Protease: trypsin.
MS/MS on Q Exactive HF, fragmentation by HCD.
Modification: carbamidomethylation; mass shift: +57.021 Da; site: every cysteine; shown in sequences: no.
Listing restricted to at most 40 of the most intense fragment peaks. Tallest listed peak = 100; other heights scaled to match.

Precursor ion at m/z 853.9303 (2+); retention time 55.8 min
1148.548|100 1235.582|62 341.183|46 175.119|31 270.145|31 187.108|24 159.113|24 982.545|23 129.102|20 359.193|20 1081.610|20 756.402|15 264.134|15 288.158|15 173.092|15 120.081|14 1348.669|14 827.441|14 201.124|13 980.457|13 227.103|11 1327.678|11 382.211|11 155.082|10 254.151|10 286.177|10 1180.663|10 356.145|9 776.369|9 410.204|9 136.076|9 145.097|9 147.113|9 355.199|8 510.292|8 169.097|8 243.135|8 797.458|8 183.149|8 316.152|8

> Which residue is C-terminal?
Arginine (R).

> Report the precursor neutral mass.
1705.846 Da, which is the difference m/z − 1.00728 multiplied by 2.

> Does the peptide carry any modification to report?
Nope.

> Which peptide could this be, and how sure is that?
SVTALSPAGFWSQAER [0.99]

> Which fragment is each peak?
1148.55: y10
1235.58: y11
341.18: b4-H2O
175.12: y1
270.15: b3-H2O
187.11: b2
159.11: a2
359.19: b4
288.16: b3
173.09: internal-TA
120.08: imm. F
1348.67: y12
201.12: internal-VT
980.46: y8
155.08: internal-TA-H2O
286.18: internal-TAL
776.37: y6
145.10: internal-TA-CO
169.10: b2-H2O

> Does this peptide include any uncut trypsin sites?
None were missed.

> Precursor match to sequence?
The theoretical m/z is 853.9285, which gives an error of +2.1 ppm.

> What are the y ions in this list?
y1, y6, y8, y10, y11 and y12.